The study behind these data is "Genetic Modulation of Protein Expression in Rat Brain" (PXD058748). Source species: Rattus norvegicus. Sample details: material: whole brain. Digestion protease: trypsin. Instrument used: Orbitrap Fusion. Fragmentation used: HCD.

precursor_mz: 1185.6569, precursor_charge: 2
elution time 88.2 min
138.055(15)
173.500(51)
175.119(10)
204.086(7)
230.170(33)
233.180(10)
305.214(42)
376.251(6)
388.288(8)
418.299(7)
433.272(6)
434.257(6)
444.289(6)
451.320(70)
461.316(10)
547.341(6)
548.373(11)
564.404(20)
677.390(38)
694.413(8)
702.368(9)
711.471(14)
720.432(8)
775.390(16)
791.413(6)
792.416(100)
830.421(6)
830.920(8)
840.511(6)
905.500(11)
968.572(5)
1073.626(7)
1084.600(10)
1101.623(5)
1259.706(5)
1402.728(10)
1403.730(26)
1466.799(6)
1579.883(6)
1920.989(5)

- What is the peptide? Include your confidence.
  1. [TMTpro]-RTDDIPVWDQEFLK[TMTpro] (prob. 90%)

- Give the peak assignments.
  451.32 [y1+]; 564.40 [y2+]; 711.47 [y3+]; 840.51 [y4+]; 968.57 [y5+]; 461.32 [b1+]; 677.39 [b3+]; 792.42 [b4+]; 905.50 [b5+]; 1101.62 [b7+]; 1402.73 [b9+]; 830.42 [b11++]; 775.39 [b4-NH3+]; 1084.60 [b7-NH3+]; 1073.63 [a7+]; 305.21 [intact tag]; 830.92 [b11++ 13C]

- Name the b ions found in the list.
  b1, b3, b4, b5, b7, b9 and b11.

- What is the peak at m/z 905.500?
  The m/z 905.500 peak is b5+, meaning the first 5 residues (RTDDI), charge 1+.

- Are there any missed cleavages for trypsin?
  1 altogether: after R1.